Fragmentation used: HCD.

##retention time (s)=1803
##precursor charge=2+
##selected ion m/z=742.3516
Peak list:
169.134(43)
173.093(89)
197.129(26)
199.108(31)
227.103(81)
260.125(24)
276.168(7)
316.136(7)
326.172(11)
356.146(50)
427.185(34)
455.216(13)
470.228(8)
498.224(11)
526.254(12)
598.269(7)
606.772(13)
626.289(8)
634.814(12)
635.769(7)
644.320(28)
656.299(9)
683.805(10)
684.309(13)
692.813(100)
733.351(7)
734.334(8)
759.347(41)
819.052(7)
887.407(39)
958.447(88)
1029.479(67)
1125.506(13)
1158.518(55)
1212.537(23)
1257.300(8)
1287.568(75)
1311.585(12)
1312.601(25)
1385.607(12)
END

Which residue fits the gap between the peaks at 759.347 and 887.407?
It works out to 128.060, which fits glutamine (Q) (residue mass 128.059).

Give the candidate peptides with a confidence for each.
* VPEEAAQDRPMSPG (0.99)

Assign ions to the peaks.
169.134 [a2], 173.093 [y2], 197.129 [b2], 199.108 [int(PE-CO)], 227.103 [int(PE)], 260.125 [y3], 316.136 [int(PMS)], 326.172 [b3], 356.146 [int(PEE)], 427.185 [int(PEEA)], 455.216 [b4], 498.224 [int(PEEAA)], 526.254 [b5], 635.769 [y12-NH3^2], 644.320 [y6], 656.299 [b12^2], 683.805 [y13-H2O^2], 684.309 [y13-NH3^2], 692.813 [y13^2], 733.351 [p-H2O^2], 759.347 [y7], 887.407 [y8], 958.447 [y9], 1029.479 [y10], 1158.518 [y11], 1287.568 [y12]

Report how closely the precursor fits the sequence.
Compared with the calculated m/z (742.3459), the error amounts to +7.6 ppm.

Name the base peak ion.
The signal at m/z 692.813 corresponds to y13^2, namely the last 13 residues (PEEAAQDRPMSPG), charge 2+.

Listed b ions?
b2, b3, b4, b5 and b12.